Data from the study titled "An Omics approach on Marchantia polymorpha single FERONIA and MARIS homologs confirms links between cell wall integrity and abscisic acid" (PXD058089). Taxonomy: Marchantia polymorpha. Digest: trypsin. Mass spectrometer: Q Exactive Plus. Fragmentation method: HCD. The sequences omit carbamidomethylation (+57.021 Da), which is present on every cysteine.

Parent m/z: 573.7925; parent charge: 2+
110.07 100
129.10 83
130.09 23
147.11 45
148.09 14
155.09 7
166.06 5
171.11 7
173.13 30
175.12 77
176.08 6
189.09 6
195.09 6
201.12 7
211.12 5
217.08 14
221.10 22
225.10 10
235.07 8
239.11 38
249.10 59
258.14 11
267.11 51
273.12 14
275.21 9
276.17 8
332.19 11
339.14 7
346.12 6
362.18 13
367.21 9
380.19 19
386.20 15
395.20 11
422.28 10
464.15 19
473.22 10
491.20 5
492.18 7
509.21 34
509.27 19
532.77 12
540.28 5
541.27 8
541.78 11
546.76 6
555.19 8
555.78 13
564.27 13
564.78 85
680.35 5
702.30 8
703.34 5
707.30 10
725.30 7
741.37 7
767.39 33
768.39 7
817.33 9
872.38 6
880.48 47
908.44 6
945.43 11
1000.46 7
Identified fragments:
  147.11 y1+ +K
  275.21 y2+ +K
  422.28 y3+ +F
  767.39 y6+ +SEE
  880.48 y7+ +L
  509.27 y8++ +H
  267.11 b2+ +EH
  380.19 b3+ +L
  725.30 b6+ +SEE
  872.38 b7+ +F
  129.10 y1-H2O+
  130.09 y1-NH3+
  249.10 b2-H2O+
  362.18 b3-H2O+
  707.30 b6-H2O+
  239.11 a2+
  564.78 p-H2O++
  173.13 internal LS-CO
  189.09 internal SE-CO
  201.12 internal LS
  217.08 internal SE
  276.17 internal FK
  346.12 internal SEE
  110.07 immonium H
Sequence: EHLSEEFKK - confident, 99%
Modified residues: none
Formula: C51H79N13O17
Calculated mass: 1145.5717 Da
Matched intensity: 61%
Cleavages seen: 6 of 8
Observed mass: 1145.570 Da
Stretches of unproven order: S4-E6